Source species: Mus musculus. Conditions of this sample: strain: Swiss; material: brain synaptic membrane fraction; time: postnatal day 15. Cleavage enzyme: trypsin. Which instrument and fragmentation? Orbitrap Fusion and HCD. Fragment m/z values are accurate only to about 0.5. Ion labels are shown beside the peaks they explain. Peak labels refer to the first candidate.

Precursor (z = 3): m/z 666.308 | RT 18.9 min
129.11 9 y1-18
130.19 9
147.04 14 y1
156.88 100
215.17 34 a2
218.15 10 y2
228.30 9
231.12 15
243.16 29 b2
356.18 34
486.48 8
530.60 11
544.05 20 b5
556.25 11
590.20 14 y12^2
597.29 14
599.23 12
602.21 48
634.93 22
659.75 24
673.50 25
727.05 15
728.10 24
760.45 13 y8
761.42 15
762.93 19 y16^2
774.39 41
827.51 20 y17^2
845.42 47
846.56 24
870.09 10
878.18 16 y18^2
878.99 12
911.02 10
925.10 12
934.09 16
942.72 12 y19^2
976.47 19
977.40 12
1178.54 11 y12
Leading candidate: IETEATSSATMDGGKDANAK
Estimated confidence: probable
Modified residues: none | Elemental formula: C79H133N23O35S | Backbone bonds with an ion: 9 of 19 | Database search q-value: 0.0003 | Source protein: Armadillo repeat containing, X-linked 4 (Armcx4, E9PWM3) | Precursor neutral mass: 1995.902 Da | Stretches of unproven order: T6-S8, A9-D12, G13-N18